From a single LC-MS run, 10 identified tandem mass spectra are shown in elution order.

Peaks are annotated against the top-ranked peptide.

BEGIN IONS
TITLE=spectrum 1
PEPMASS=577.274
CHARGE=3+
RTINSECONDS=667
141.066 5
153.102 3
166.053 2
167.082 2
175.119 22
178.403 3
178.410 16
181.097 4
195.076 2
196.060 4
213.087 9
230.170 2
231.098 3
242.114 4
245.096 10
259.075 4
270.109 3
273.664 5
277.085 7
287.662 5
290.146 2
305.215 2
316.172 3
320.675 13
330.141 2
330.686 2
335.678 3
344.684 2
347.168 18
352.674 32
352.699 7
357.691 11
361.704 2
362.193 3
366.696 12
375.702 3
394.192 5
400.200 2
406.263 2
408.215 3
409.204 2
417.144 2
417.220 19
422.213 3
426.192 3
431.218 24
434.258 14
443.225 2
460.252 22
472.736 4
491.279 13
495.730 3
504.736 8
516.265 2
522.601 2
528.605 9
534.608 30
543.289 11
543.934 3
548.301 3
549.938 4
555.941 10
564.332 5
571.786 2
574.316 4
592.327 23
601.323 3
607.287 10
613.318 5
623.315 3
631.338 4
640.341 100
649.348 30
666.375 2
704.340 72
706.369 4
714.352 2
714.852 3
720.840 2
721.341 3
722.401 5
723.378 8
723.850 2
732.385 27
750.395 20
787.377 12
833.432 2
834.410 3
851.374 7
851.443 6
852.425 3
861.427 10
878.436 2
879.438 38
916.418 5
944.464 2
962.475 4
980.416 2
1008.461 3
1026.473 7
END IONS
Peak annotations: 175.119 [y1] | 213.087 [internal TE-H2O] | 231.098 [internal TE] | 245.096 [internal M(ox)P] | 259.075 [internal EM(ox)-H2O] | 277.085 [internal EM(ox)] | 290.146 [y2] | 305.215 [whole tag] | 320.675 [y6-CH4SO^2] | 330.141 [y3-NH3] | 347.168 [y3] | 352.674 [y6^2] | 394.192 [y7-CH4SO^2] | 406.263 [a1] | 426.192 [y7^2] | 434.258 [b1] | 443.225 [y4-NH3] | 460.252 [y4] | 491.279 [b2] | 543.289 [y5-CH4SO] | 555.941 [parent-CH4SO^3] | 564.332 [a3] | 574.316 [b3-H2O] | 592.327 [b3] | 607.287 [y5] | 631.338 [b4-H2O] | 640.341 [y6-CH4SO] | 649.348 [b4] | 704.340 [y6] | 722.401 [a5] | 732.385 [b5-H2O] | 750.395 [b5] | 787.377 [y7-CH4SO] | 851.374 [y7] | 851.443 [a6] | 861.427 [b6-H2O] | 879.438 [b6] | 916.418 [y8-CH4SO] | 962.475 [b7-CH4SO] | 980.416 [y8] | 1008.461 [b7-H2O] | 1026.473 [b7]
Call: (tmtpro)-EGTGTEM(ox)PM(ox)IGDR [0.99]
Modifications: a TMTpro tag on the N-terminus, oxidation on M7 and oxidation on M9
Cleavages seen: 12 of 12
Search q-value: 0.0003
Species: Homo sapiens
Precursor neutral mass: 1728.800 Da

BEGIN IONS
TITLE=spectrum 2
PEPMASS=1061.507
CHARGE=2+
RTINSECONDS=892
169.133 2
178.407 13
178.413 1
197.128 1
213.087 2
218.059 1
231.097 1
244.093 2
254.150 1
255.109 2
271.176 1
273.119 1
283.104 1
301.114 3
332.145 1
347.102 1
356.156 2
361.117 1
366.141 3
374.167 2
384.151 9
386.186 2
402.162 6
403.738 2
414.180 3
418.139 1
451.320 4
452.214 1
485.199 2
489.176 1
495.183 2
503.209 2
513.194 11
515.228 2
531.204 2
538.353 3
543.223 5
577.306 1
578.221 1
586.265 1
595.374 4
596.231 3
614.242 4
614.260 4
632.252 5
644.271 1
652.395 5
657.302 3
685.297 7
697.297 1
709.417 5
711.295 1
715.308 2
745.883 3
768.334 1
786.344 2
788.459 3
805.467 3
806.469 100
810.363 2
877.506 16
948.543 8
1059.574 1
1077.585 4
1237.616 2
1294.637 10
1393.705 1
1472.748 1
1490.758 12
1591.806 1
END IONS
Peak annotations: 169.133 [internal PV-CO] | 197.128 [internal PV] | 213.087 [internal TE-H2O] | 218.059 [internal GC(cam)] | 231.097 [internal TE] | 244.093 [b3] | 254.150 [internal PVG] | 273.119 [a4] | 283.104 [b4-H2O] | 301.114 [b4] | 332.145 [internal TET] | 347.102 [internal GC(cam)E] | 356.156 [internal PGGGS] | 361.117 [internal C(cam)EA] | 374.167 [a5] | 384.151 [b5-H2O] | 402.162 [b5] | 414.180 [internal PVGC(cam)] | 418.139 [internal GC(cam)EA] | 451.320 [y1] | 503.209 [a6] | 513.194 [b6-H2O] | 531.204 [b6] | 538.353 [y2] | 543.223 [internal PVGC(cam)E] | 595.374 [y3] | 614.242 [b7-H2O] | 614.260 [internal PVGC(cam)EA] | 632.252 [b7] | 652.395 [y4] | 709.417 [y5] | 711.295 [b8-H2O] | 745.883 [y13^2] | 788.459 [y6-H2O] | 806.469 [y6] | 810.363 [b9-H2O] | 877.506 [y7] | 948.543 [y8] | 1059.574 [y9-H2O] | 1077.585 [y9] | 1237.616 [y10] | 1294.637 [y11] | 1393.705 [y12] | 1472.748 [y13-H2O] | 1490.758 [y13] | 1591.806 [y14]
Call: (ac)-SGGGTETPVGC(cam)EAAPGGGSK(tmtpro) [0.99]
Modifications: acetylation on the N-terminus, carbamidomethylation on C11 and a TMTpro tag on K20
Cleavages seen: 17 of 19
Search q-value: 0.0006
Species: Homo sapiens
Precursor neutral mass: 2120.999 Da

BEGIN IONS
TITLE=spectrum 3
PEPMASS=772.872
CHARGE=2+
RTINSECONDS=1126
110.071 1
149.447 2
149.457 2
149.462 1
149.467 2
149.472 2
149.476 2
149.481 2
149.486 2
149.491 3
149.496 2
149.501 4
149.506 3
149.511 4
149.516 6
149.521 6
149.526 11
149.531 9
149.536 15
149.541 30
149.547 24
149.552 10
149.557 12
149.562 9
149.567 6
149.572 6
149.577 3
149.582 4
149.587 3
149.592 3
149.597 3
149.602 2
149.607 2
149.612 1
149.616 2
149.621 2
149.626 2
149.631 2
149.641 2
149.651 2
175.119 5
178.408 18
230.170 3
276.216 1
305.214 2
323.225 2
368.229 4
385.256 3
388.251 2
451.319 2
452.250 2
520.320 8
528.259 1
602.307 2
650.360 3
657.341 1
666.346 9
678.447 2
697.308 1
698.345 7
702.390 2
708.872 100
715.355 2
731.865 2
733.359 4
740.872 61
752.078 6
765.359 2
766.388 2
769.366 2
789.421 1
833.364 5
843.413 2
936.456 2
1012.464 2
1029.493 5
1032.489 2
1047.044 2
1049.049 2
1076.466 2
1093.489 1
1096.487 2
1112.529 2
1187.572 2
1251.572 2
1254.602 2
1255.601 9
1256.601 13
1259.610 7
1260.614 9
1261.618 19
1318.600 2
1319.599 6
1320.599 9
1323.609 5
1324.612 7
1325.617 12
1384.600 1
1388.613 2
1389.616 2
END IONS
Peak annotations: 175.119 [y1] | 305.214 [whole tag] | 368.229 [y3-NH3] | 385.256 [y3] | 452.250 [b1] | 528.259 [y4-NH3] | 702.390 [b3-CH4SO] | 715.355 [y6-CH4SO] | 740.872 [parent-CH4SO^2] | 766.388 [b3] | 789.421 [b4-CH4SO] | 843.413 [y7-CH4SO] | 936.456 [b5-CH4SO] | 1029.493 [y8-CH4SO] | 1076.466 [y8-NH3] | 1093.489 [y8] | 1096.487 [b6-CH4SO]
Call: (tmtpro)-M(ox)WQSM(ox)C(cam)PLR [0.90]
Modifications: a TMTpro tag on the N-terminus, oxidation on M1, oxidation on M5 and carbamidomethylation on C6
Cleavages seen: 4 of 8
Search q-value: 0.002
Species: Homo sapiens
Precursor neutral mass: 1543.729 Da

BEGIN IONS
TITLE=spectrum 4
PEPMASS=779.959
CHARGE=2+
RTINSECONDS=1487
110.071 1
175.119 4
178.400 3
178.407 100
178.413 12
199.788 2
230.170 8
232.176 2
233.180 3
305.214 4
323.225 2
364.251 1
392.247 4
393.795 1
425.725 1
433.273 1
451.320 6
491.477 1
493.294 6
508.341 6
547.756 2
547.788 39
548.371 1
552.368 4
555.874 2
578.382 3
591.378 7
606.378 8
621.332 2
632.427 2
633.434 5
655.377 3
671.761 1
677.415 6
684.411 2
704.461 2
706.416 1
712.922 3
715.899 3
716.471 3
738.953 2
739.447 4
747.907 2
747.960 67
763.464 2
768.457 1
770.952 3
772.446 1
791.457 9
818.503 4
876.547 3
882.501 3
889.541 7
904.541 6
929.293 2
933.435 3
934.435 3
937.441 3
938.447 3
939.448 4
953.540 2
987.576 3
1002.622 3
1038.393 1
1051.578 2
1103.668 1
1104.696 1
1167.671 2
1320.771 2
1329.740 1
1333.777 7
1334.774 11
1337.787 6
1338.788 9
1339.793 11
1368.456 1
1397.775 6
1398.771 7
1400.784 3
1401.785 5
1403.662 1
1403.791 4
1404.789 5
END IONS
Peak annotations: 305.214 [whole tag] | 364.251 [a1] | 392.247 [b1] | 451.320 [y1] | 493.294 [b2] | 508.341 [y2] | 578.382 [a3] | 591.378 [y3-CH4SO] | 606.378 [b3] | 655.377 [y3] | 677.415 [b4] | 704.461 [y4-CH4SO] | 747.960 [parent-CH4SO^2] | 763.464 [a5] | 768.457 [y4] | 770.952 [parent-H2O^2] | 791.457 [b5] | 818.503 [y5-CH4SO] | 876.547 [a6] | 882.501 [y5] | 889.541 [y6-CH4SO] | 904.541 [b6] | 953.540 [y6] | 987.576 [b7-CH4SO] | 1002.622 [y7-CH4SO] | 1051.578 [b7] | 1103.668 [y8-CH4SO] | 1167.671 [y8]
Call: (tmtpro)-STIANLM(ox)GK(tmtpro) [0.90]
Modifications: a TMTpro tag on the N-terminus, oxidation on M7 and a TMTpro tag on K9
Cleavages seen: 8 of 8
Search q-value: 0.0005
Species: Homo sapiens
Precursor neutral mass: 1557.903 Da

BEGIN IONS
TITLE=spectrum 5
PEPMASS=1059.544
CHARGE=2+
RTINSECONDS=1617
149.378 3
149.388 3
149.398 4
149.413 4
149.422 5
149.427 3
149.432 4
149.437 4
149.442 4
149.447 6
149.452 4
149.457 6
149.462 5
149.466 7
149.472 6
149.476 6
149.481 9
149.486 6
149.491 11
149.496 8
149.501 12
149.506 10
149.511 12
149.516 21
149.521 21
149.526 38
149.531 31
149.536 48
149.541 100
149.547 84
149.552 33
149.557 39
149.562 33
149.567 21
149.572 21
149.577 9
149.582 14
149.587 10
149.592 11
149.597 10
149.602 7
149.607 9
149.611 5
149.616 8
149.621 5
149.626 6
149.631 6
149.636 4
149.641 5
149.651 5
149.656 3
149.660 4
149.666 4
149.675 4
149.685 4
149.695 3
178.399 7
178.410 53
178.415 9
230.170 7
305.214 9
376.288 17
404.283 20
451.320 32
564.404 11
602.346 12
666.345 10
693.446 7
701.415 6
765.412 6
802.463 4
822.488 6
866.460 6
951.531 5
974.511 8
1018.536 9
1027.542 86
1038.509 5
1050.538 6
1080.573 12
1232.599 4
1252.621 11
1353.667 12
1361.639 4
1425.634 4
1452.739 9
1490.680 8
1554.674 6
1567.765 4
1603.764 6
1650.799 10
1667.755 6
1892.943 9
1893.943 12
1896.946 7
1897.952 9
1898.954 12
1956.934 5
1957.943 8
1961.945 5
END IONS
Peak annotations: 305.214 [whole tag] | 376.288 [a1] | 404.283 [b1] | 451.320 [y1] | 564.404 [y2] | 602.346 [b3-CH4SO] | 666.345 [b3] | 693.446 [y3] | 701.415 [b4-CH4SO] | 765.412 [b4] | 802.463 [b5-CH4SO] | 822.488 [y4] | 866.460 [b5] | 951.531 [y5] | 974.511 [b7-CH4SO] | 1027.542 [parent-CH4SO^2] | 1038.509 [b7] | 1050.538 [parent-H2O^2] | 1080.573 [y6] | 1232.599 [b9-CH4SO] | 1252.621 [y8] | 1353.667 [y9] | 1361.639 [b10-CH4SO] | 1425.634 [b10] | 1452.739 [y10] | 1490.680 [b11-CH4SO] | 1554.674 [b11] | 1567.765 [y11] | 1603.764 [b12-CH4SO] | 1650.799 [y12-CH4SO] | 1667.755 [b12]
Call: (tmtpro)-VM(ox)DVTGDEEEEIK(tmtpro) [0.99]
Modifications: a TMTpro tag on the N-terminus, oxidation on M2 and a TMTpro tag on K13
Cleavages seen: 11 of 12
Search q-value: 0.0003
Species: Homo sapiens
Precursor neutral mass: 2117.073 Da

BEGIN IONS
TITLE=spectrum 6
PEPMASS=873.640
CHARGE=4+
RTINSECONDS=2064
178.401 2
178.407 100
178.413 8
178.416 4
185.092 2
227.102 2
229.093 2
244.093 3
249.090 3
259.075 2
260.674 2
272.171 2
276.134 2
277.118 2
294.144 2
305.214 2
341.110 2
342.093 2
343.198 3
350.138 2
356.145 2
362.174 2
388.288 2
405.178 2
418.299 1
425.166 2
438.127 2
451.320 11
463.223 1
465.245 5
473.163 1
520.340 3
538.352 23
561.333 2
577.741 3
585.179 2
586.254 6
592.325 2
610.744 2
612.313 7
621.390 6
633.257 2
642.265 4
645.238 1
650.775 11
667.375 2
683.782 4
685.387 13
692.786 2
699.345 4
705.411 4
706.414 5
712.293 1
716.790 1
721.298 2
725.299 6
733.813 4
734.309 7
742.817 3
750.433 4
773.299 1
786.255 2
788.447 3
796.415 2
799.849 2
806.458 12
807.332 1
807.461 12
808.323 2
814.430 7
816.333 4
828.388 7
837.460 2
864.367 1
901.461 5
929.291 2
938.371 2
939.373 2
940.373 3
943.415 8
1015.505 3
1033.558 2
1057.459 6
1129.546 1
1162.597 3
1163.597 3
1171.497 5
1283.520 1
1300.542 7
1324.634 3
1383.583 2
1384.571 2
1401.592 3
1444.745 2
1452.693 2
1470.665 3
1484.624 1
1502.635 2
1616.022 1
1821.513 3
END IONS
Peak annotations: 260.674 [y2-H2O^2] | 305.214 [whole tag] | 343.198 [y3^2] | 350.138 [internal TTM(ox)] | 362.174 [internal TM(ox)L] | 451.320 [y1] | 463.223 [internal TTM(ox)L] | 465.245 [b1] | 473.163 [internal EDNN] | 520.340 [y2-H2O] | 538.352 [y2] | 612.313 [b2] | 621.390 [y3-CH4SO] | 667.375 [y3-H2O] | 685.387 [y3] | 699.345 [b3] | 750.433 [y4-CH4SO] | 796.415 [y4-H2O] | 799.849 [y11-H2O^2] | 814.430 [y4] | 828.388 [b4] | 837.460 [y5-CH4SO] | 901.461 [y5] | 943.415 [b5] | 1015.505 [y6] | 1057.459 [b6] | 1129.546 [y7] | 1171.497 [b7] | 1283.520 [b8-NH3] | 1300.542 [b8] | 1383.583 [b9-H2O] | 1384.571 [b9-NH3] | 1401.592 [b9] | 1484.624 [b10-H2O] | 1502.635 [b10]
Call: (tmtpro)-C(cam)FSEDNNETTM(ox)LIQDDENNSEM(ox)SK(tmtpro) [0.99]
Modifications: a TMTpro tag on the N-terminus, carbamidomethylation on C1, oxidation on M11, oxidation on M22 and a TMTpro tag on K24
Cleavages seen: 17 of 23
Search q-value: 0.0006
Species: Homo sapiens
Precursor neutral mass: 3490.531 Da

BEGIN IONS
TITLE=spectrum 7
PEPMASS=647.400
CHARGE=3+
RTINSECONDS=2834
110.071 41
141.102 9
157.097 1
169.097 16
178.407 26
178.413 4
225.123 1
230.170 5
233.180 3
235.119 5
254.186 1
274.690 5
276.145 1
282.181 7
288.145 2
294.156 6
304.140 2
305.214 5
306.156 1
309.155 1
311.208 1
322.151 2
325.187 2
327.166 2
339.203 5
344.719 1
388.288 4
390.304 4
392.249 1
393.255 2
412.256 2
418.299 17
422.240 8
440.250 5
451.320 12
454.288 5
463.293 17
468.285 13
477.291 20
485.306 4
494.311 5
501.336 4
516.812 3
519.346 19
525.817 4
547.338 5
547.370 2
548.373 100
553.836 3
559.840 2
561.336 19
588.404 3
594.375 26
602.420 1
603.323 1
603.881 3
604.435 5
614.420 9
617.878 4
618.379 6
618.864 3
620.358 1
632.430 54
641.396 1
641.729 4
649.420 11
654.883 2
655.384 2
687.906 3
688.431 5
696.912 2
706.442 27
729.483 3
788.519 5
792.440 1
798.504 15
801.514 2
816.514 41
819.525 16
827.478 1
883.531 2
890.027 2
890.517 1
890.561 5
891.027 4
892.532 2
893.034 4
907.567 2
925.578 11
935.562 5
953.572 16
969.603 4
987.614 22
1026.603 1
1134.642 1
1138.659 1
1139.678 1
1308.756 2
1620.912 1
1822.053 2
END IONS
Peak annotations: 110.071 [imm(H)] | 141.102 [internal PA-CO] | 169.097 [internal PA] | 235.119 [internal HP] | 274.690 [y2^2] | 282.181 [internal PAL] | 304.140 [internal PSH-H2O] | 305.214 [whole tag] | 306.156 [internal HPA] | 322.151 [internal PSH] | 339.203 [internal PALG] | 344.719 [y4-H2O^2] | 390.304 [a1] | 418.299 [b1] | 440.250 [internal PALGT] | 451.320 [y1] | 468.285 [b6-H2O^2] | 477.291 [b6^2] | 485.306 [y7-H2O^2] | 494.311 [y7^2] | 501.336 [b2-H2O] | 516.812 [b7-H2O^2] | 519.346 [b2] | 525.817 [b7^2] | 548.373 [y2] | 553.836 [y8-H2O^2] | 561.336 [b8^2] | 603.323 [internal PSHPAL] | 604.435 [a3] | 614.420 [b3-H2O] | 617.878 [b9^2] | 618.379 [b9^2+i] | 632.430 [b3] | 641.396 [parent-H2O^3] | 641.729 [parent-NH3^3] | 649.420 [y3] | 654.883 [y10^2] | 655.384 [y10^2+i] | 687.906 [b11-H2O^2] | 688.431 [y4-H2O] | 696.912 [b11^2] | 706.442 [y4] | 729.483 [b4] | 788.519 [a5] | 798.504 [b5-H2O] | 801.514 [y5-H2O] | 816.514 [b5] | 819.525 [y5] | 890.561 [y6] | 925.578 [a6] | 935.562 [b6-H2O] | 953.572 [b6] | 969.603 [y7-H2O] | 987.614 [y7] | 1308.756 [y10]
Call: (tmtpro)-ITLPSHPALGTPK(tmtpro) [0.99]
Modifications: a TMTpro tag on the N-terminus and a TMTpro tag on K13
Cleavages seen: 12 of 12
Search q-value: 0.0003
Species: Homo sapiens
Precursor neutral mass: 1939.178 Da

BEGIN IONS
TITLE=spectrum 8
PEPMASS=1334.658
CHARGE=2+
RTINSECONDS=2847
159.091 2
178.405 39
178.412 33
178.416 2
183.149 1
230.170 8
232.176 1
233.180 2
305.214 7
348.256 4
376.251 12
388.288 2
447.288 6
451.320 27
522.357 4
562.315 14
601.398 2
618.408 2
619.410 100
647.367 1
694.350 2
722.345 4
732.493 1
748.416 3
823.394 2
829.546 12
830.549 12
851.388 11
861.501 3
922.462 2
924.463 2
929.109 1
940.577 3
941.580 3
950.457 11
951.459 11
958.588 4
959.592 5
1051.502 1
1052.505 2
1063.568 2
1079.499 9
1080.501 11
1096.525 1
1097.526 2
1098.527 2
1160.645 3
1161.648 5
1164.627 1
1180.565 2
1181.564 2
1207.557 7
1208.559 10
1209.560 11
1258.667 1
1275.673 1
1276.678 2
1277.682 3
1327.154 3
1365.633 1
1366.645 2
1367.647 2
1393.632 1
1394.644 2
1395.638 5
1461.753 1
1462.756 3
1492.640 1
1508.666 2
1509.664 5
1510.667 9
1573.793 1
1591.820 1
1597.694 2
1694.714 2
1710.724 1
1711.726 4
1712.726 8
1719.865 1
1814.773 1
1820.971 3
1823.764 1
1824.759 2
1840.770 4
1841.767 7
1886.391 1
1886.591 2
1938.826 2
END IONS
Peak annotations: 159.091 [imm(W)] | 305.214 [whole tag] | 348.256 [a1] | 376.251 [b1] | 447.288 [b2] | 451.320 [y1] | 522.357 [y2] | 562.315 [b3] | 601.398 [y3-H2O] | 619.410 [y3] | 694.350 [a4] | 722.345 [b4] | 732.493 [y4] | 823.394 [a5] | 829.546 [y5] | 830.549 [y5+i] | 851.388 [b5] | 922.462 [a6] | 940.577 [y6-H2O] | 941.580 [y6-H2O+i] | 950.457 [b6] | 951.459 [b6+i] | 958.588 [y6] | 959.592 [y6+i] | 1051.502 [a7] | 1079.499 [b7] | 1080.501 [b7+i] | 1160.645 [y8] | 1207.557 [b8] | 1208.559 [b8+i] | 1209.560 [b8+2i] | 1275.673 [y9] | 1365.633 [a9] | 1366.645 [a9+i] | 1367.647 [a9+2i] | 1393.632 [b9] | 1461.753 [y10] | 1508.666 [b10] | 1710.724 [b12]
Call: (tmtpro)-AADC(cam)EVEQWDSDEPIPAK(tmtpro) [0.99]
Modifications: a TMTpro tag on the N-terminus, carbamidomethylation on C4 and a TMTpro tag on K18
Cleavages seen: 16 of 17
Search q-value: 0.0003
Species: Homo sapiens
Precursor neutral mass: 2667.301 Da

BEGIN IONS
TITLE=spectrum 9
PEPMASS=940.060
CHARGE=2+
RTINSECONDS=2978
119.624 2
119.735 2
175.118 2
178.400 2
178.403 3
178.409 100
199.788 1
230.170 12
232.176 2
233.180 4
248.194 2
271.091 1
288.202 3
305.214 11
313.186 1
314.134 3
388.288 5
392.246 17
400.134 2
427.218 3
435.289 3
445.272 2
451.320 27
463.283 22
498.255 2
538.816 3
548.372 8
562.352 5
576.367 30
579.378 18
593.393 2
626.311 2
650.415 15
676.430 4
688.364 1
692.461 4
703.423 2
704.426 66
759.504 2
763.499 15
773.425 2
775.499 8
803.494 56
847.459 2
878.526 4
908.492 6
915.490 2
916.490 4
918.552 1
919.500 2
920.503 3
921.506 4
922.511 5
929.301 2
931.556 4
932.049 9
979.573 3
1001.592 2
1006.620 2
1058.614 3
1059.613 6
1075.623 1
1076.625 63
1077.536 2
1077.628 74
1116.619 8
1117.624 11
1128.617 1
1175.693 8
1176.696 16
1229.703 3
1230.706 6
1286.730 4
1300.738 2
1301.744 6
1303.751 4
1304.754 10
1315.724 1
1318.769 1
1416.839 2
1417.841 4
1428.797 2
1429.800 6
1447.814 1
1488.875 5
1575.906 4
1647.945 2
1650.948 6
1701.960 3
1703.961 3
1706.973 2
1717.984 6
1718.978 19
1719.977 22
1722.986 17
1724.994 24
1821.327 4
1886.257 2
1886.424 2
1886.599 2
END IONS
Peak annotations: 305.214 [whole tag] | 313.186 [internal AIQ] | 314.134 [internal PTD] | 392.246 [b1] | 427.218 [internal PTDL] | 435.289 [a2] | 445.272 [b2-H2O] | 451.320 [y1] | 463.283 [b2] | 498.255 [internal PTDLA] | 538.816 [y7^2] | 548.372 [a3] | 562.352 [y2-NH3] | 576.367 [b3] | 579.378 [y2] | 626.311 [internal PTDLAQ] | 650.415 [y3] | 676.430 [a4] | 704.426 [b4] | 763.499 [y4] | 775.499 [a5] | 803.494 [b5] | 878.526 [y5] | 979.573 [y6] | 1001.592 [b7] | 1058.614 [y7-H2O] | 1076.625 [y7] | 1077.628 [y7+i] | 1116.619 [b8] | 1117.624 [b8+i] | 1175.693 [y8] | 1229.703 [b9] | 1286.730 [y9-NH3] | 1300.738 [b10] | 1303.751 [y9] | 1416.839 [y10] | 1428.797 [b11]
Call: (tmtpro)-SAIQVPTDLAQK(tmtpro) [0.99]
Modifications: a TMTpro tag on the N-terminus and a TMTpro tag on K12
Cleavages seen: 11 of 11
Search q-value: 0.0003
Species: Homo sapiens
Precursor neutral mass: 1878.105 Da

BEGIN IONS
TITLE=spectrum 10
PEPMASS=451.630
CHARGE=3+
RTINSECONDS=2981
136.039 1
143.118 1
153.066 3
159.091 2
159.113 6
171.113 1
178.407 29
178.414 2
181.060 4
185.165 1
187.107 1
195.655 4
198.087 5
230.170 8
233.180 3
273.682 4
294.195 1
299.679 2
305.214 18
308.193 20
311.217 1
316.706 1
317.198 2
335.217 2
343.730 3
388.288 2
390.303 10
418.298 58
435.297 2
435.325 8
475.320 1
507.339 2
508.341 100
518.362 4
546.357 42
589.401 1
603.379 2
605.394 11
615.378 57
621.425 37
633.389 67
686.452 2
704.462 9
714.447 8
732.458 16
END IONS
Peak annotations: 143.118 [internal LG-CO] | 159.113 [internal SV-CO] | 171.113 [internal LG] | 187.107 [internal SV] | 305.214 [whole tag] | 311.217 [y3^2] | 390.303 [a1] | 418.298 [b1] | 508.341 [y2] | 518.362 [a2] | 546.357 [b2] | 605.394 [a3] | 615.378 [b3-H2O] | 621.425 [y3] | 633.389 [b3] | 704.462 [a4] | 714.447 [b4-H2O] | 732.458 [b4]
Call: (tmtpro)-LQSVLGK(tmtpro) [0.95]
Modifications: a TMTpro tag on the N-terminus and a TMTpro tag on K7
Cleavages seen: 5 of 6
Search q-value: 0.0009
Species: Homo sapiens
Precursor neutral mass: 1351.868 Da

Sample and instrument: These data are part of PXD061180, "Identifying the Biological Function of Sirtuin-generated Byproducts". The sample is from Homo sapiens. Conditions of this sample: strain: HCT116; material: cell lysate; extract: soluble fraction after 48-58 °C heat gradient; multiplexed treatments: water control, O-acetyl-ADP-ribose, ADP-ribose, nicotinamide, NAD, AMP (1 mM each). Protease: trypsin. Instrument = Orbitrap Fusion Lumos; fragmentation = HCD.